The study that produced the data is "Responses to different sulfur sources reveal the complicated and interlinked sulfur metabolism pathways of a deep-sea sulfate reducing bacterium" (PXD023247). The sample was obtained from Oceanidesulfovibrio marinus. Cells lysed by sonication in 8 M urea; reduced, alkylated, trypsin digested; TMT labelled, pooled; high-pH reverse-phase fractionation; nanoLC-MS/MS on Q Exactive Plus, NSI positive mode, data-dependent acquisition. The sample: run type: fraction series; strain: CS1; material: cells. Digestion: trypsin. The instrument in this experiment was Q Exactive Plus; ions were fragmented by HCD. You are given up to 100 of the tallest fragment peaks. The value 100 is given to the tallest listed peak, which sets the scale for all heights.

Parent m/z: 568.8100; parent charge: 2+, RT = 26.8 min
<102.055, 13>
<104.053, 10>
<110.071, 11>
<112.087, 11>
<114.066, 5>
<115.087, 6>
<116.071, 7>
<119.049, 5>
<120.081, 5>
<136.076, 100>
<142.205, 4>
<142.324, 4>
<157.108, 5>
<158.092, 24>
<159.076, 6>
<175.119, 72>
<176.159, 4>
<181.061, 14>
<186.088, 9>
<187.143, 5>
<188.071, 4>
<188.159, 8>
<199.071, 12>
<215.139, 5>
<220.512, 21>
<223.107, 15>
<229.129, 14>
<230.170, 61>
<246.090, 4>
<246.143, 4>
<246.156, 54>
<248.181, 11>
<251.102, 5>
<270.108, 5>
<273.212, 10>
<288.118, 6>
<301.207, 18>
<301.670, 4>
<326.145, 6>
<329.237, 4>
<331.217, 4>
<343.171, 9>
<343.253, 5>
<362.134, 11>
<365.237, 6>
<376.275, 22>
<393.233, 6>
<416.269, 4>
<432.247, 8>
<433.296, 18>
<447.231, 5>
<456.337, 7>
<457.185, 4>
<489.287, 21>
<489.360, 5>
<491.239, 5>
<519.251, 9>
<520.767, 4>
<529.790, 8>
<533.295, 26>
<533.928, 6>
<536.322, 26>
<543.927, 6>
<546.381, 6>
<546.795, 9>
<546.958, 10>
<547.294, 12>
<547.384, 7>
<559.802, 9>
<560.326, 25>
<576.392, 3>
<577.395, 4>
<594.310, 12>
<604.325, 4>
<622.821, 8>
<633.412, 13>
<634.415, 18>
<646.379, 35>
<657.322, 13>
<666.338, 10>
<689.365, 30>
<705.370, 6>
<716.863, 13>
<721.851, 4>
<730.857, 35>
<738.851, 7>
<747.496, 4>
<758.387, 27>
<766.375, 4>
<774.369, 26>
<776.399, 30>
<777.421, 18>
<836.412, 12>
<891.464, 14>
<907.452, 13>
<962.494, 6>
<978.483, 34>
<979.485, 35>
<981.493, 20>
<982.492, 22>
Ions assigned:
immonium M	104.05
immonium R-NH3	112.09
y1-H2O	157.11
y1-NH3	158.09
y1	175.12
y2-NH3	229.13
whole tag	230.17
y2	246.16
a1	273.21
b1	301.21
y3-NH3	343.17
b2	432.25
y4	491.24
b3	533.30
p-H2O++	559.80
y5	604.33
b4	646.38
y6	705.37
b5	777.42
y7	836.41
b6	891.46
b7	962.49
Sequence: [TMT6plex]-AMTIMNAR (confidence 99%)
Elemental formula: C44[13C]4H86N13[15N]O13S2
Calculated mass: 1135.6045 Da
Precursor mass error: +0.9 ppm
Explained intensity: 31%
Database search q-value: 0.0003
Species: Oceanidesulfovibrio marinus
Neutral mass: 1135.605 Da
Order not fixed by the main ion series: none